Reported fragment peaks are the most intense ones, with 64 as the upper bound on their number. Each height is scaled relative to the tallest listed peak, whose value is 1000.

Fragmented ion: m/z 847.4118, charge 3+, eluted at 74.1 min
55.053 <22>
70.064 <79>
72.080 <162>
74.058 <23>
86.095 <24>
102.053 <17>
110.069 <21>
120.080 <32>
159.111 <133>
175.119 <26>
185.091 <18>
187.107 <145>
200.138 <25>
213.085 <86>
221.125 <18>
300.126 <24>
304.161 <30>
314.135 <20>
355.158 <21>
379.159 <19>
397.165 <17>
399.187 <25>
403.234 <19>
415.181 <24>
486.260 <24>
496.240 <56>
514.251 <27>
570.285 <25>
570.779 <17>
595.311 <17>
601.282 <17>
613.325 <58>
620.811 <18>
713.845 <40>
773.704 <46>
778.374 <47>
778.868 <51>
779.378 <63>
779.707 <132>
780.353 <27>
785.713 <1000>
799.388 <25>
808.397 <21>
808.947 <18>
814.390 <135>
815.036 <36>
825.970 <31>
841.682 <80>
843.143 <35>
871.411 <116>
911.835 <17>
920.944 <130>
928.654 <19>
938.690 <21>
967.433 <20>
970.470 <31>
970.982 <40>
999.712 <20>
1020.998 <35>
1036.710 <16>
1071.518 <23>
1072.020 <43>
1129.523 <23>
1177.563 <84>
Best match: VSPDTTVVWEWTGNGGTHNVVER
Est. probability: 0.99
Chemical formula: C111H166N32O37; Calculated monoisotopic mass: 2539.2092 Da; Error: +1.7 ppm; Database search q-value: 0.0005; Protein match: Halocyanin (hcp5, I3R3N3); Location: 98-120; Species: Haloferax mediterranei
Fragment annotation: 70.06 is imm P, 72.08 is imm V, 110.07 is imm H, 159.11 is a2, 175.12 is y1, 187.11 is b2, 304.16 is y2, 314.14 is int. PDT, 399.19 is b4, 403.23 is y3, 415.18 is int. PDTT, 514.25 is int. PDTTV, 570.29 is y11^2, 601.28 is b6, 620.81 is y12^2, 713.85 is y13^2, 778.37 is y14^2, 814.39 is y22^3, 871.41 is y15^2, 920.94 is y16^2, 970.47 is y17^2, 1021.00 is y18^2, 1071.52 is y19^2, 1072.02 is y19^2 13C, 1177.56 is y21^2

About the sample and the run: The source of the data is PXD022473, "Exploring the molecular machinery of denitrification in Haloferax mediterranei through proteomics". In terms of species, the sample is from Haloferax mediterranei ATCC 33500. Recorded for this sample: strain: R-4 (ATCC 33500); material: membrane fraction (detergent micelles); genotype: wild type; treatment: anaerobic with 50 mM nitrate (denitrifying); time: 6 days anaerobic incubation; medium: 20% salt water with 0.5% yeast extract; extract: Triton X-100 solubilised membrane proteins; method: reversed-phase peptide LC, positive ESI QTOF, Auto MS/MS. Digestion: trypsin. Precursor fragmentation: CID.